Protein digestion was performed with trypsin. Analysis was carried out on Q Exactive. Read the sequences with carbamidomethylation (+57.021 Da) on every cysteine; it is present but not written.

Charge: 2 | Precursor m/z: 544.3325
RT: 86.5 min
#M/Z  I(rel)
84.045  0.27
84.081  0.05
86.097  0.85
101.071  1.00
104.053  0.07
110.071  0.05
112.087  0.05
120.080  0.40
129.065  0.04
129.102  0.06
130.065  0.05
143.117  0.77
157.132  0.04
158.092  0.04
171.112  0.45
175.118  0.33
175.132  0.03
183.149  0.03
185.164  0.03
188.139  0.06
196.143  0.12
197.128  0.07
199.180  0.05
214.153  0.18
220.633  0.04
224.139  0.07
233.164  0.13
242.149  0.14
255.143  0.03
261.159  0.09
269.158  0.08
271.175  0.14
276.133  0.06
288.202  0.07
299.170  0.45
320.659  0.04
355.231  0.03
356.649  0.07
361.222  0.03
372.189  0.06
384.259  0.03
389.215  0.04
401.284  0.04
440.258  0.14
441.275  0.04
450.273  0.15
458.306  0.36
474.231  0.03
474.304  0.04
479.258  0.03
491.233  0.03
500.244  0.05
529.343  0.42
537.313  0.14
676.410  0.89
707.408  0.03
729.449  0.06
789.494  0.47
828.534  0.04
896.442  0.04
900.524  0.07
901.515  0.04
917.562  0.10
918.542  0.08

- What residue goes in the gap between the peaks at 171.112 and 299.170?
  With a residue mass of 128.059, glutamine (Q) matches the gap of 128.058.

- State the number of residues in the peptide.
  Residues: 10.

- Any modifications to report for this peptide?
  No modification to report.

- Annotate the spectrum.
  y1 +R 175.118, y2 +L 288.202, y3 +L 401.284, y4 +G 458.306, y5 +A 529.343, y6 +F 676.410, y7 +I 789.494, b2 +GL 171.112, b3 +Q 299.170, y1-NH3 158.092, y3-NH3 384.259, y4-NH3 441.275, y8-NH3 900.524, a2 143.117, a3 271.175, internal AG 129.065, internal LQ-CO 214.153, internal IF-CO 233.164, internal LQ 242.149, internal IF 261.159, internal FAG 276.133, internal LQI 355.231, internal QIF 389.215, Q-NH3 immonium 84.045, L/I immonium 86.097, Q immonium 101.071, R-NH3 immonium 112.087, F immonium 120.080

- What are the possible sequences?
  GLQIFAGLLR (very strong)

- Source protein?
  Putative Peptidase M16 (NITMOv2_4602, A0A0K2GJE6), residues 156 to 165.